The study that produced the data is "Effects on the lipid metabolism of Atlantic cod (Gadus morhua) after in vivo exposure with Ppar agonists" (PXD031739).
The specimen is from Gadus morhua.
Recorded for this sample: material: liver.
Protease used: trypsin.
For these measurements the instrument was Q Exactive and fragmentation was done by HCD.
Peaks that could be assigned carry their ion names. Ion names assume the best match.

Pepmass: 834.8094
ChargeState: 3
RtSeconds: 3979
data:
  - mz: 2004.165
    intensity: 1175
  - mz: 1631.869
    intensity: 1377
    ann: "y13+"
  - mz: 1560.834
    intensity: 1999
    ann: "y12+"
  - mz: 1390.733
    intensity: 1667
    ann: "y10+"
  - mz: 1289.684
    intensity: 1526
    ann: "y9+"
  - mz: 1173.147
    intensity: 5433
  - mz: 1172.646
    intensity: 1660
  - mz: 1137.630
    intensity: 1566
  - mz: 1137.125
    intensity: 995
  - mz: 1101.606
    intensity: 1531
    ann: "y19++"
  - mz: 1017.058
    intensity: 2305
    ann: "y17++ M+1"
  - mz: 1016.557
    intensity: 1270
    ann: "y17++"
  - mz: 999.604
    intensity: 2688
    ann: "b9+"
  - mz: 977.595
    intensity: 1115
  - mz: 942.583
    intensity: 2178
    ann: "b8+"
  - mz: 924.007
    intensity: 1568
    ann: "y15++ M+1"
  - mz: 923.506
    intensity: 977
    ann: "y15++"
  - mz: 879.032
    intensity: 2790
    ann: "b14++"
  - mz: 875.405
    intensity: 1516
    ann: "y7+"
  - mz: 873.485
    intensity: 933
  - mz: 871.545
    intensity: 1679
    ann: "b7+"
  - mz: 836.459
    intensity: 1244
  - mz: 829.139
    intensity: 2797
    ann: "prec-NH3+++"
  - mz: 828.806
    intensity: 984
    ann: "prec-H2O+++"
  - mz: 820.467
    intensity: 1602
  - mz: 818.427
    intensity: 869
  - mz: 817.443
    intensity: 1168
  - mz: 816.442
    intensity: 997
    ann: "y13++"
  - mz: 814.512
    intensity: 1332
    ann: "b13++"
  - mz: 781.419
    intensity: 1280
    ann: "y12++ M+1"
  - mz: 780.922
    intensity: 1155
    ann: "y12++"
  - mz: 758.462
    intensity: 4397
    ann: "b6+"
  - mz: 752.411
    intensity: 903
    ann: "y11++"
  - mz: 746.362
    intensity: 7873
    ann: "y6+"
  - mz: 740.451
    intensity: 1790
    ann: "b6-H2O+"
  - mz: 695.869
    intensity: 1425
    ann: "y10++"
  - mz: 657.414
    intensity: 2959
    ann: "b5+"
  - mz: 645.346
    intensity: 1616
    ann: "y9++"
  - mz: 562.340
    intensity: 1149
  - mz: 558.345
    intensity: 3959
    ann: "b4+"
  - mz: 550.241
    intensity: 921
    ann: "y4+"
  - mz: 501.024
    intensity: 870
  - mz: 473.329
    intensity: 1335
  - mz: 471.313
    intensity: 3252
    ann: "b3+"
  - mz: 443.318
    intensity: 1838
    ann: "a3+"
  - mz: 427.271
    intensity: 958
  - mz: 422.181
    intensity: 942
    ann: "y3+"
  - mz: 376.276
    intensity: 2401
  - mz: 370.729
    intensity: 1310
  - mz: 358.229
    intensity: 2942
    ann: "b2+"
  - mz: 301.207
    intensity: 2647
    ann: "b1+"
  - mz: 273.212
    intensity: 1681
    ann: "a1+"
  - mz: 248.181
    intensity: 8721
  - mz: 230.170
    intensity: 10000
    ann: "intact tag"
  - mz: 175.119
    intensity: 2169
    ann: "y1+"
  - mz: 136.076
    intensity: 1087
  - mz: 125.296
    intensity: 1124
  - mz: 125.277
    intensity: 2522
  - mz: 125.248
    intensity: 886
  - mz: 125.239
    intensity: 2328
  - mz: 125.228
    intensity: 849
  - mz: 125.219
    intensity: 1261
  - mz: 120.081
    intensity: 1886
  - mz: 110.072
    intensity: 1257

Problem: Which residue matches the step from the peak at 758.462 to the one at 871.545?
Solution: Measured gap 113.083 versus residue mass 113.084: a match to leucine or isoleucine (L/I).

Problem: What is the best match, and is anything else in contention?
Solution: (tmt)-AGISVTLAGLTGK(tmt)EPVQC(cam)SR
P(correct): 99%

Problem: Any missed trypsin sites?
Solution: missed=1; after K13.

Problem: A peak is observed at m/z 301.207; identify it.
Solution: The ion b1+ accounts for m/z 301.207: the first residue (A), charge 1+.